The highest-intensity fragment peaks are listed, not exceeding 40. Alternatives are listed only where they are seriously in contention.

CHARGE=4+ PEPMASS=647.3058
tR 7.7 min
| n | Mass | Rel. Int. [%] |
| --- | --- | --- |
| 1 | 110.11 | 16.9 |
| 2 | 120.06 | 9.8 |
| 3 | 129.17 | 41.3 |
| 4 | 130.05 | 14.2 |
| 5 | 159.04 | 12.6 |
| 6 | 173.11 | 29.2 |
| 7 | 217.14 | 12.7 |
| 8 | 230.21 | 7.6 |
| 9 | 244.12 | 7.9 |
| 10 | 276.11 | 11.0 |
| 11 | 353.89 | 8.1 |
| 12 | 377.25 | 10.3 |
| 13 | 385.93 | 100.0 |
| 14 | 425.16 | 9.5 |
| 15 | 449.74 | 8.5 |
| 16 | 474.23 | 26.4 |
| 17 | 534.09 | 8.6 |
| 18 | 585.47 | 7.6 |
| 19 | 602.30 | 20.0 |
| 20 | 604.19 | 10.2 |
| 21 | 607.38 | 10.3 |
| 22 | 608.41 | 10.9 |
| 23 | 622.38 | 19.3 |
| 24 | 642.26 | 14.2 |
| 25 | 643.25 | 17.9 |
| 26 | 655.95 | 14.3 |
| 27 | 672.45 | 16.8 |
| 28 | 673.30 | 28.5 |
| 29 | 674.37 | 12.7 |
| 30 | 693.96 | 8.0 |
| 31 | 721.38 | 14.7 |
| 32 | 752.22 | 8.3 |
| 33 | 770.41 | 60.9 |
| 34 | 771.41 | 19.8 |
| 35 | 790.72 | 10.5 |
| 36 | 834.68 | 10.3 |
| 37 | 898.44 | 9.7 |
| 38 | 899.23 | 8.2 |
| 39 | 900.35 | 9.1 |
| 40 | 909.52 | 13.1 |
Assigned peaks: 385.93 y7²⁺, 770.41 y7, 129.17 y1-H2O, 673.30 y6, 602.30 y5, 771.41 y7 iso1, 622.38 y11²⁺, 110.11 immonium H, 672.45 b11²⁺, 674.37 y6 iso1, 159.04 immonium W, 276.11 y2, 834.68 y15²⁺, 604.19 b5, 120.06 immonium F, 585.47 y5-NH3, 230.21 b2
Best hit: KTVC[Carbamidomethyl]DWETGHEPFNDPALRGEK 0.99
Molecular formula: C112H168N32O37S
Matched intensity: 59%
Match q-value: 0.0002
Residues whose order the peaks leave open: K1-T2, V3-D5, W6-E7, T8-E11, P12-D15, L18-G20, E21-K22

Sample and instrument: Proteins were subjected to digestion with trypsin. Spectra from Orbitrap Fusion Lumos. MS2 resolution: low (0.5 m/z tolerance).